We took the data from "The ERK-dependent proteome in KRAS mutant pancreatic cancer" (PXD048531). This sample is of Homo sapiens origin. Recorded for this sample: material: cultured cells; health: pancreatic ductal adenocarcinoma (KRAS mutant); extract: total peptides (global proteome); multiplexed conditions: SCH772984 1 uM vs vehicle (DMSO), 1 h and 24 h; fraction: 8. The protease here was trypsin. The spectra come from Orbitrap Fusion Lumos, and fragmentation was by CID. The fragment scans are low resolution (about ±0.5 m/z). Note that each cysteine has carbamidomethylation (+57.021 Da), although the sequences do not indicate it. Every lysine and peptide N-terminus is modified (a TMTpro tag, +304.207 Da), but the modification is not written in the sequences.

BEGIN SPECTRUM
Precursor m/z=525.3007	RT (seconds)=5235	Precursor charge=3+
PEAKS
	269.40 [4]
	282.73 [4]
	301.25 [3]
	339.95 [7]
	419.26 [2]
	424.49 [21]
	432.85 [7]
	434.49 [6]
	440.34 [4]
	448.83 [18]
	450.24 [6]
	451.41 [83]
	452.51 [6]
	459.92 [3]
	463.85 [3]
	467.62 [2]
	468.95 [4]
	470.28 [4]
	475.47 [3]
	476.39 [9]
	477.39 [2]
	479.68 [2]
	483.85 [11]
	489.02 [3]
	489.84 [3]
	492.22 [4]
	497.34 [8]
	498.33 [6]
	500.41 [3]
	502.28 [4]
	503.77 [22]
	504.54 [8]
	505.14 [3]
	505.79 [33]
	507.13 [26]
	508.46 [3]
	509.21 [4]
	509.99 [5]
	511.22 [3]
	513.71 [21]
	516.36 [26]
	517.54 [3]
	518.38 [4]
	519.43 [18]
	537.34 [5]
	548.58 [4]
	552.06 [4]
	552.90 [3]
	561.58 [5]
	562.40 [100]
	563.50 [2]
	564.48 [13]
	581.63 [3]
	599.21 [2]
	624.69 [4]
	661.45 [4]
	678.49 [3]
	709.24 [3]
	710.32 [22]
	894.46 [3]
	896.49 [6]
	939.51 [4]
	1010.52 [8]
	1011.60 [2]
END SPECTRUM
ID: EFEWNLK, near certain
Modifications: only the fixed ones
Elemental formula: C62[13C]14H114N12[15N]4O19
Calculated monoisotopic mass: 1572.8797 Da
Error: +0.3 ppm
Cleavages seen: 4 of 6
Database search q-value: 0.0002
Protein: YTH domain-containing family protein 1 (YTHDF1, Q9BYJ9)
Taxon: Homo sapiens
Measured neutral mass: 1572.880 Da
Order not fixed by the main ion series: E1-E3
Peak assignments:
- 424.49: y4-NH3++
- 432.85: y4++
- 448.83: b4++
- 451.41: y1+
- 452.51: y1+ isotope
- 505.79: b5++
- 519.43: p-H2O+++
- 562.40: b6++
- 564.48: y2+
- 661.45: y3-NH3+
- 678.49: y3+
- 710.32: b3+
- 896.49: b4+
- 1010.52: b5+
- 1011.60: b5+ isotope